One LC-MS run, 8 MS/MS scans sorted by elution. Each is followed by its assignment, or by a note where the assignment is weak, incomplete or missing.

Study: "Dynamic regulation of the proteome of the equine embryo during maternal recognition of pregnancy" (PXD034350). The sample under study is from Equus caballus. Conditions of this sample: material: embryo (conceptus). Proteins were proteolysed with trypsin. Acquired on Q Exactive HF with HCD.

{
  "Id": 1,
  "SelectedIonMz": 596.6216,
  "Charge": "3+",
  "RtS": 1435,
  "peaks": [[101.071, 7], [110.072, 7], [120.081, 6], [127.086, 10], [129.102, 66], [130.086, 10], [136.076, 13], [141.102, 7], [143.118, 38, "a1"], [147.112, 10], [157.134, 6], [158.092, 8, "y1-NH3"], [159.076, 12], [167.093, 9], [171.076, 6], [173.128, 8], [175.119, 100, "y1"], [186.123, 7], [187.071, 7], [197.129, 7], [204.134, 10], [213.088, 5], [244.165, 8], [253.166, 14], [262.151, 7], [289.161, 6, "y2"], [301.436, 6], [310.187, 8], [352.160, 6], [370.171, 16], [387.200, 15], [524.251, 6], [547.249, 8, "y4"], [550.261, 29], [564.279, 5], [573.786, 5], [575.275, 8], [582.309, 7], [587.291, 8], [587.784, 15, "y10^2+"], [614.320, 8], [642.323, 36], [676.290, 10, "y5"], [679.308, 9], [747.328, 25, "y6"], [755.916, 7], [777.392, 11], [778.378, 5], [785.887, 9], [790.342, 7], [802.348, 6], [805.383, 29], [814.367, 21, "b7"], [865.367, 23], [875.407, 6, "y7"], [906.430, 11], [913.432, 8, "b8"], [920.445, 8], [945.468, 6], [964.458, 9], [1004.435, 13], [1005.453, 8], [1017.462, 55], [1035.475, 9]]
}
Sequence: (cam)-LDGRDAEVKAEEENR (very low, 35%); or LDGRD(cam)AEVKAEEENR (very low, 15%); or LD(cam)GRDAEVKAEEENR (very low, 15%); or another sequence or form (very low, 35%)

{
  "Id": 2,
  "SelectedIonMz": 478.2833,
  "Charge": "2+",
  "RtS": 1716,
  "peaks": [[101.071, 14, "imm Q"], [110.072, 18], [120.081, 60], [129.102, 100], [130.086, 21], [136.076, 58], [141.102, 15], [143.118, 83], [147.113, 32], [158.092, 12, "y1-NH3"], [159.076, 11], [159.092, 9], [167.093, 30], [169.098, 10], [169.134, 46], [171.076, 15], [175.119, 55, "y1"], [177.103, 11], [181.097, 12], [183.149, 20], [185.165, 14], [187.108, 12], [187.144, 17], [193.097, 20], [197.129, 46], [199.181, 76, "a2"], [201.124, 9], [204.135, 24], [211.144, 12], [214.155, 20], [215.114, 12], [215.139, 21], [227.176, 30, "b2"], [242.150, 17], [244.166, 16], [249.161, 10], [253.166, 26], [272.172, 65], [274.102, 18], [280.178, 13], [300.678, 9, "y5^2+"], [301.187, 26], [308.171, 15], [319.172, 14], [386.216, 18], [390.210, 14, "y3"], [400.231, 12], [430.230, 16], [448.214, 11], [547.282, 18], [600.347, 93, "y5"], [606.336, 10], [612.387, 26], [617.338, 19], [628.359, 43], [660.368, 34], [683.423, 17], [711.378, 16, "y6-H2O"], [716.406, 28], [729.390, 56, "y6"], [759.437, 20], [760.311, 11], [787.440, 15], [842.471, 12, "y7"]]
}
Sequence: IIEPIQSR (very low, 30%); or VPVLVE(cam)SR (very low, 25%); or another sequence or form (low, 45%)

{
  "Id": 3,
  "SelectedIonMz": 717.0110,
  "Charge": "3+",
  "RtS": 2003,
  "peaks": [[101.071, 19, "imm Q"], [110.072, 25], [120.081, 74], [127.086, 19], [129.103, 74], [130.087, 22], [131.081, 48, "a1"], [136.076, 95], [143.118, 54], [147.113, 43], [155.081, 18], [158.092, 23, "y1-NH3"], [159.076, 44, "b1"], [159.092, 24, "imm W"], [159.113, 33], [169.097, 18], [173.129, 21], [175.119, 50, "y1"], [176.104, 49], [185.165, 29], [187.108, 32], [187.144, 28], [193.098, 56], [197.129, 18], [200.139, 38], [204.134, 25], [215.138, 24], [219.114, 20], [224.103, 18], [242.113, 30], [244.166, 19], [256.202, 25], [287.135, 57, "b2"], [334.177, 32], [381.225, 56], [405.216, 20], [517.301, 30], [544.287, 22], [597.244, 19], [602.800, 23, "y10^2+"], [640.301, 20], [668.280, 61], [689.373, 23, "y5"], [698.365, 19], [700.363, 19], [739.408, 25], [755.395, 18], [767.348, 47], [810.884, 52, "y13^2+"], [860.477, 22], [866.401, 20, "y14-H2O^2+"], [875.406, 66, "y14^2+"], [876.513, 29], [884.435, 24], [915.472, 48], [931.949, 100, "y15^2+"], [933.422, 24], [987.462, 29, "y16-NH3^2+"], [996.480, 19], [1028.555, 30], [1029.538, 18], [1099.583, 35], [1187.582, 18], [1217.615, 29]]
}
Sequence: (cam)-TQLEWTEASLEDEQTRR (medium, 80%); or another sequence or form (very low, 20%)

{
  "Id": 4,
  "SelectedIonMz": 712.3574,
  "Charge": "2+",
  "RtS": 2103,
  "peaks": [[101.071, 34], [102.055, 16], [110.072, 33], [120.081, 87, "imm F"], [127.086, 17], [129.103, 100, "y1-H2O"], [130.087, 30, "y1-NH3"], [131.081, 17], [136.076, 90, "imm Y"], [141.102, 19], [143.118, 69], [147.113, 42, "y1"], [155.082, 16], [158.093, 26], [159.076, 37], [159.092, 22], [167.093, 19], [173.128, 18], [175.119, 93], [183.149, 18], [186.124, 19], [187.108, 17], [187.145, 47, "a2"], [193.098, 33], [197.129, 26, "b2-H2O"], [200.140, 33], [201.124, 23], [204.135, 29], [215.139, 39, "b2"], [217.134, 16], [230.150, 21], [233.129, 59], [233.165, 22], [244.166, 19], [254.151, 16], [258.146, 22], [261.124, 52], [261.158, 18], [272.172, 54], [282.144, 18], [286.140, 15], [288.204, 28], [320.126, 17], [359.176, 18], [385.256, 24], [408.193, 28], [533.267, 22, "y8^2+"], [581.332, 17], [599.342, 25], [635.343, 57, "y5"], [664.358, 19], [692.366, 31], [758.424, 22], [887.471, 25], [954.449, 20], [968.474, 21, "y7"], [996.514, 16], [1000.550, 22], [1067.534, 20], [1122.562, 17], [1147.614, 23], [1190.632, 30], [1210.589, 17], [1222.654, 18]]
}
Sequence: ITSGPFE(cam)PDLYK (medium, 65%); or ITSGPFEPD(cam)LYK (very low, 5%); or another sequence or form (very low, 30%)

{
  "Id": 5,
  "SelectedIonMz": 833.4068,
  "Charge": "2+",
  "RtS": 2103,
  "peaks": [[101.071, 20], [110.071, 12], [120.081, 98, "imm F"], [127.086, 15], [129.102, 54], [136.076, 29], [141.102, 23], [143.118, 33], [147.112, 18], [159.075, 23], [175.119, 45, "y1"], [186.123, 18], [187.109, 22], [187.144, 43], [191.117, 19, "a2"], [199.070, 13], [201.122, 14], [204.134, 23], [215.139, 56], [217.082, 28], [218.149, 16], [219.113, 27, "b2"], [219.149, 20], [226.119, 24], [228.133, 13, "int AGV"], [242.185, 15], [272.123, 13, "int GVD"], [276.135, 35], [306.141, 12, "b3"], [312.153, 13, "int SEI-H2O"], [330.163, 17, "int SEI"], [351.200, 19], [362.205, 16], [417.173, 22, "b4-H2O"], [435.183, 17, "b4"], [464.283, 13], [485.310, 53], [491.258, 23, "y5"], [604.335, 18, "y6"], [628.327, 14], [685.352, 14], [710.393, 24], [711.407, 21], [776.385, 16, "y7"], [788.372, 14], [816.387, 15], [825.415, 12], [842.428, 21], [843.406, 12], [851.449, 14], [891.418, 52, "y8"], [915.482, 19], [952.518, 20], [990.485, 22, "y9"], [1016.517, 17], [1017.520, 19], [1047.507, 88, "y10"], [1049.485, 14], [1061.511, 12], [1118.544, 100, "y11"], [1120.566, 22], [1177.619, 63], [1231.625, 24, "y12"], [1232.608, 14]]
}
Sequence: FASEIAGVDD(cam)LGTTGR (medium, 70%); or another sequence or form (very low, 30%)

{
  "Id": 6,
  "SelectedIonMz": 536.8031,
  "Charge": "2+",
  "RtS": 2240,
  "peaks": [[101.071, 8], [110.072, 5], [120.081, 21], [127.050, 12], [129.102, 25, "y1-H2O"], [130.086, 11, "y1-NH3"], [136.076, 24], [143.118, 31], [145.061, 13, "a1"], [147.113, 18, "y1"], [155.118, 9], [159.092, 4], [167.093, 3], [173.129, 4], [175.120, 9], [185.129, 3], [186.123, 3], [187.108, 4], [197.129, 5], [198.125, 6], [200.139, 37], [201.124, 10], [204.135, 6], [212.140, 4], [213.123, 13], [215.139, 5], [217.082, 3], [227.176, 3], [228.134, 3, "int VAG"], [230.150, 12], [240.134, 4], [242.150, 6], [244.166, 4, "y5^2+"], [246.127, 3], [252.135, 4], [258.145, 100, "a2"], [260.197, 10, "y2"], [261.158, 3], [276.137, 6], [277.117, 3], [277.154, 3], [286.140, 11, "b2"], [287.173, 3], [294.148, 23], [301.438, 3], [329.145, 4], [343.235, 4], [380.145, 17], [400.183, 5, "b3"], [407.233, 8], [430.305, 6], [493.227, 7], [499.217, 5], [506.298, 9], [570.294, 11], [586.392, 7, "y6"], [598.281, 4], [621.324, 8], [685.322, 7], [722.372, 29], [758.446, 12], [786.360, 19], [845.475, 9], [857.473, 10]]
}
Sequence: (cam)-DINSVAGVLK (low, 55%); or D(cam)INSVAGVLK (very low, 20%); or another sequence or form (very low, 25%)

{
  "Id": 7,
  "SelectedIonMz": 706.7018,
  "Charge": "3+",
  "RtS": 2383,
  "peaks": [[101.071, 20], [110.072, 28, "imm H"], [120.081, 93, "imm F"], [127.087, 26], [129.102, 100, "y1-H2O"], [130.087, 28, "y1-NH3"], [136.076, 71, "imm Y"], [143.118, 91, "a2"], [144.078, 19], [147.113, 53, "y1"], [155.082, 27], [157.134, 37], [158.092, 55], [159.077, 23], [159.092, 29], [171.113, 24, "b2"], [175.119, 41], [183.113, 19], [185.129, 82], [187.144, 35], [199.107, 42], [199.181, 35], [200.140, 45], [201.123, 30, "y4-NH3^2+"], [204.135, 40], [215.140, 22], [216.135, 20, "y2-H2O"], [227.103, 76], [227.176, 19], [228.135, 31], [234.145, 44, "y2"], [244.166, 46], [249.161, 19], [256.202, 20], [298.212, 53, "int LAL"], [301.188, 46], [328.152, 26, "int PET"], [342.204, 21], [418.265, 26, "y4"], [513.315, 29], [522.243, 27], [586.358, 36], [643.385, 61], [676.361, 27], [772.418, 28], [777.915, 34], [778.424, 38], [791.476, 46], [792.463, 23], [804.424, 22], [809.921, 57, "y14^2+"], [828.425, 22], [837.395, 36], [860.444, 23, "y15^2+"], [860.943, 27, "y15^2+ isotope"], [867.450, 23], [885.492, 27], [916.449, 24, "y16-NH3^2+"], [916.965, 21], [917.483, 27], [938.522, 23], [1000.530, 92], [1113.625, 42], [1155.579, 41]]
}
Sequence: LGPETPLAM(ox)DHFPYLALSK as its M+2 isotope (fairly high, 90%)
Mods: oxidation on M9
Backbone bonds with an ion: 6 of 18

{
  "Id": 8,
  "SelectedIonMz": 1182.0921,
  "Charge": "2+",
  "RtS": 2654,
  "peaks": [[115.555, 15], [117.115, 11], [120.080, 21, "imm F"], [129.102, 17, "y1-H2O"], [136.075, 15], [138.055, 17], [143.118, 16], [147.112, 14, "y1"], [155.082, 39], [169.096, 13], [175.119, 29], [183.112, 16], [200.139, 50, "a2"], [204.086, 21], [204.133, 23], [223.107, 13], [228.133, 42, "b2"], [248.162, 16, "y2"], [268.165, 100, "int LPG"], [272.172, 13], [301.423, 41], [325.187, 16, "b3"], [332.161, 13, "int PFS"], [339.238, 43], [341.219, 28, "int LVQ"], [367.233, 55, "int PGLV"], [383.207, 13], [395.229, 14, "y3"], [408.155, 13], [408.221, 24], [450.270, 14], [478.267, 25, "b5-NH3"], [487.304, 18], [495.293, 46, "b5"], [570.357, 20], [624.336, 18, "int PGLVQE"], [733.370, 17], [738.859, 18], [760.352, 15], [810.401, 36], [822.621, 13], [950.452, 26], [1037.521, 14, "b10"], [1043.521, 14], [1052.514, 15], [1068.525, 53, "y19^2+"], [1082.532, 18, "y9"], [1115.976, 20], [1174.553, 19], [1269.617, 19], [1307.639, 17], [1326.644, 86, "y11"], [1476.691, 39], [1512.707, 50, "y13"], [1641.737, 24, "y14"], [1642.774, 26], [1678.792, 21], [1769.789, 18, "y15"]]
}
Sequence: NLPGLVQEGEPFSEE(cam)ATLFTK (very low, 35%); or NLPGLVQEGEPFSE(cam)EATLFTK (very low, 35%); or another sequence or form (very low, 30%)